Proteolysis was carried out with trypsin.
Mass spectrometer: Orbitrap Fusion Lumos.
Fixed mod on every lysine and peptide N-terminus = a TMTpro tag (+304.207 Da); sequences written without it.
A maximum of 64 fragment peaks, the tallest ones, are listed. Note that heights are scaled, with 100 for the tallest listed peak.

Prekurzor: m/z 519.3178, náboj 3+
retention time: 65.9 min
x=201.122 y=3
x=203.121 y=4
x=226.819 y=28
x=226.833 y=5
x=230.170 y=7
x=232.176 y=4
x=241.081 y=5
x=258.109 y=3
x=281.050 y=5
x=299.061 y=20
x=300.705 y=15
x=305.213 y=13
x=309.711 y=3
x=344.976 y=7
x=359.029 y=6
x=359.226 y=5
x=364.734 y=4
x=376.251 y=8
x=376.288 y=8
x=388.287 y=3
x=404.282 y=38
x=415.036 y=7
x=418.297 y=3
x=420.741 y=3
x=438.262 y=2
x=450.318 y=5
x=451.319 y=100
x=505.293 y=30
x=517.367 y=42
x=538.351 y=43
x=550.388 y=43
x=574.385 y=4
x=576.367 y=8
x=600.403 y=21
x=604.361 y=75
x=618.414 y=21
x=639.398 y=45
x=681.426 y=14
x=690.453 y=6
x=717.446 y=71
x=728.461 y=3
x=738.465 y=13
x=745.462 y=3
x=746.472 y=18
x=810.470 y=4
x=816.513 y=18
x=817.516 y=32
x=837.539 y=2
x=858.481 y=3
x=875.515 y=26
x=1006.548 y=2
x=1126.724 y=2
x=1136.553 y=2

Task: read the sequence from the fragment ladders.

Neutral mass 1554.932 Da (precursor m/z 519.3178, 3+).

y ions: C-terminus first, starting mass water plus a proton (19.018):
y1 451.319: +432.301 = K(+304.21)
y2 550.388: +99.069 = V
y3 681.426: +131.038 = M
y4 810.470: +129.044 = E
Gap from the last y ion to MH+: 745.47 = an unread stretch

From a start of one proton (1.007), the b ions read from the N-terminal end:
b1 404.282: +403.275 = V with the terminal +304.21
b2 517.367: +113.085 = L/I
b3 618.414: +101.047 = T
b4 746.472: +128.058 = Q
b5 875.515: +129.043 = E
b6 1006.548: +131.033 = M
From the final b ion to the whole peptide (MH+ minus water): 531.38 = a mass that would fit K(+304.21) + V

The spectrum is assigned to VLTQEMVK, calculated mass 1554.930 Da. The ladders do not distinguish L from I.

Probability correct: 99%
Fragment annotation:
| m/z | ion |
|---|---|
| 305.213 | whole tag |
| 376.288 | a1 |
| 404.282 | b1 |
| 451.319 | y1 |
| 517.367 | b2 |
| 550.388 | y2 |
| 600.403 | b3-H2O |
| 618.414 | b3 |
| 681.426 | y3 |
| 728.461 | b4-H2O |
| 746.472 | b4 |
| 810.470 | y4 |
| 858.481 | b5-NH3 |
| 875.515 | b5 |
| 1006.548 | b6 |
Apparently also in the isolation window: AEVLVVTSK, charge 3, m/z 518.66; its peaks: b2 505.293, y2 538.351, b3 604.361, y3 639.398, b4 717.446, y4 738.465, b5 816.513, y5 837.539